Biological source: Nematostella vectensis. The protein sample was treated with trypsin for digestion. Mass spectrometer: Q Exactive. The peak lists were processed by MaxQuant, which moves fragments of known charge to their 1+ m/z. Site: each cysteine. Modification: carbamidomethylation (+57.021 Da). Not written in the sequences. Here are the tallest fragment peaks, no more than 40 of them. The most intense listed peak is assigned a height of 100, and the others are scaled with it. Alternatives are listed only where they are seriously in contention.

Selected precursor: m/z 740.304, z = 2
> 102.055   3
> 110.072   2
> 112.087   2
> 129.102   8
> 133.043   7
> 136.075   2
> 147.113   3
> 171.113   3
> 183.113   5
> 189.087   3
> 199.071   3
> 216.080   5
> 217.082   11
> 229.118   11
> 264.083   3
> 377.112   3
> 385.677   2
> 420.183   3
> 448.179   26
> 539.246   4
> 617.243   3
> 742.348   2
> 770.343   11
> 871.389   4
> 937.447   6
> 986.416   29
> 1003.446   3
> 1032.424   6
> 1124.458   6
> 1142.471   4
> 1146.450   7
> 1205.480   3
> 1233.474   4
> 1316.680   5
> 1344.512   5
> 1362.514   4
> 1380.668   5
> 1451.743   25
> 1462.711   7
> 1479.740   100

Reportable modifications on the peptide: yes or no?
No, none.

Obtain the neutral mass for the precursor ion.
Taking the proton mass 1.00728 off the m/z and then multiplying by 2 gives 1478.593 Da.

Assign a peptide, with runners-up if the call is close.
CMRPPQTDCSEV
Est. probability: 99%
Lower-ranked matches: -

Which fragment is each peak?
1032.42 -> y9 | 448.18 -> b3 | 770.34 -> b6 | 385.68 -> b6^2 | 871.39 -> b7 | 986.42 -> b8 | 1146.45 -> b9 | 1233.47 -> b10 | 617.24 -> b10^2 | 1362.51 -> b11 | 229.12 -> y2-H2O | 1344.51 -> b11-H2O | 133.04 -> a1 | 264.08 -> a2 | 420.18 -> a3 | 742.35 -> a6 | 1205.48 -> a10 | 377.11 -> internal-TDC | 539.25 -> internal-PPQTD | 102.06 -> Imm-E | 112.09 -> Imm-R-NH3

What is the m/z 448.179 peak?
Peak m/z 448.179 -> b3: the first 3 residues (CMR), charge 1+.

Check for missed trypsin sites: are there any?
None were missed.